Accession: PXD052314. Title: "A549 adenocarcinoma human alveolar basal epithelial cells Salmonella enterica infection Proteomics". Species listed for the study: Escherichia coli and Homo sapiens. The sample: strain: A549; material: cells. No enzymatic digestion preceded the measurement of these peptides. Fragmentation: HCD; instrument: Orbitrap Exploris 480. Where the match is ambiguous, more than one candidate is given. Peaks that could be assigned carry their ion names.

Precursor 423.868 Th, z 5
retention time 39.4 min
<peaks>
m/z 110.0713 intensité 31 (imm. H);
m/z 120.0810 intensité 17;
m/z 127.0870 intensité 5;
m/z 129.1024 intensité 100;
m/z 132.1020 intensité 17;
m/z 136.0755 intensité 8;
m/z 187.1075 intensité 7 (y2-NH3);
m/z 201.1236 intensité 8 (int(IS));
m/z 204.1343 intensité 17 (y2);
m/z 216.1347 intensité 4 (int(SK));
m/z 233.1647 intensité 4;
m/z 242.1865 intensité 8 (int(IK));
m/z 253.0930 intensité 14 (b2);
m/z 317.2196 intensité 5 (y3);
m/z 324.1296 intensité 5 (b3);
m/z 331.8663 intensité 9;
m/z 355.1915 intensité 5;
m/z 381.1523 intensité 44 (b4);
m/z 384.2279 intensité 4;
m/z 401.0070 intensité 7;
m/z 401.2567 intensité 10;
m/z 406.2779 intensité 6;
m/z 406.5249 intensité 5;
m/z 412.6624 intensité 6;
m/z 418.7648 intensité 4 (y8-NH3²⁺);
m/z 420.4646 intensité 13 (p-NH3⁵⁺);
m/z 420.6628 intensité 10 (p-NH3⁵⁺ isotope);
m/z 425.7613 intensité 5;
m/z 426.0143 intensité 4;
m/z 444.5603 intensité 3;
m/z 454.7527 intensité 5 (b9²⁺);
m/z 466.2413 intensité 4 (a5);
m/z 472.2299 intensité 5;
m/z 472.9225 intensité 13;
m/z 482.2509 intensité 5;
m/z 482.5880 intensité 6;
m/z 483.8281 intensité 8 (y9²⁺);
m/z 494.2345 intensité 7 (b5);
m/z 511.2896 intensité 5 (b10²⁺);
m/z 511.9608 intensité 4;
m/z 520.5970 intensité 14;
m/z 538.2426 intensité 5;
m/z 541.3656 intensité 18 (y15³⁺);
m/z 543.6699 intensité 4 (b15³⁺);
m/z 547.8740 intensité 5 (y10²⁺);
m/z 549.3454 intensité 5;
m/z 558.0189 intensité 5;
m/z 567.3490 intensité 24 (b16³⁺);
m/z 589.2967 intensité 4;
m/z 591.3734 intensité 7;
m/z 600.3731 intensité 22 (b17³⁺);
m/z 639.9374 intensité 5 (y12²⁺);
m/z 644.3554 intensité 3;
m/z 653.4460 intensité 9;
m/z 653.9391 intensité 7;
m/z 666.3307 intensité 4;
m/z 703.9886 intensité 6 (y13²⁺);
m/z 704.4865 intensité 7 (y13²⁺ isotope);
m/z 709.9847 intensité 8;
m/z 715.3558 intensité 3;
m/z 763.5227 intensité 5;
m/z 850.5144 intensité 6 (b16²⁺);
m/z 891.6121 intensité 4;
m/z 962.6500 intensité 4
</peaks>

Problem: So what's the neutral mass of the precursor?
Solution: It comes to 2114.304 Da, via (m/z − 1.00728) × 5.

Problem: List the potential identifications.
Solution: HDAGISKKAIKLRPIAVIKG [99%]